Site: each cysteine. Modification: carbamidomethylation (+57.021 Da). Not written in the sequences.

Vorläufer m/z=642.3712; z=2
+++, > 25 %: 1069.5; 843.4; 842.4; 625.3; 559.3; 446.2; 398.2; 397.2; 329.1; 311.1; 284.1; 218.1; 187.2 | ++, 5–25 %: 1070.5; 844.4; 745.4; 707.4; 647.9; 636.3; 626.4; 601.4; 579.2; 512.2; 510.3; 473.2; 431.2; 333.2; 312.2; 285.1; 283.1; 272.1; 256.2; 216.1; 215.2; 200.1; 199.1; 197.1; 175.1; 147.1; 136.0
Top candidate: LTNLPWIIDAK - confident, 99%
PTMs: none
Molecular formula: C61H98N14O16
Intensity explained: 46%
Bonds covered: 9 of 10
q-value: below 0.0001
Measured neutral mass: 1282.728 Da
Assigned peaks:
147.1 → y1
187.2 → a2
197.1 → b2-H2O
200.1 → y2-H2O
215.2 → b2
218.1 → y2
311.1 → b3-H2O
329.1 → b3
333.2 → y3
446.2 → y4
559.3 → y5
707.4 → b6-H2O
745.4 → y6
842.4 → y7
1069.5 → y9
1070.5 → y9 13C

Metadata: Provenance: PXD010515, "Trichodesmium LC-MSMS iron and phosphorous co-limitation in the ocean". The sample was taken from Trichodesmium erythraeum IMS101. The sample: strain: IMS101. Digest: trypsin. The peptides were measured on Orbitrap Fusion. MS2 resolution: low (0.5 m/z tolerance).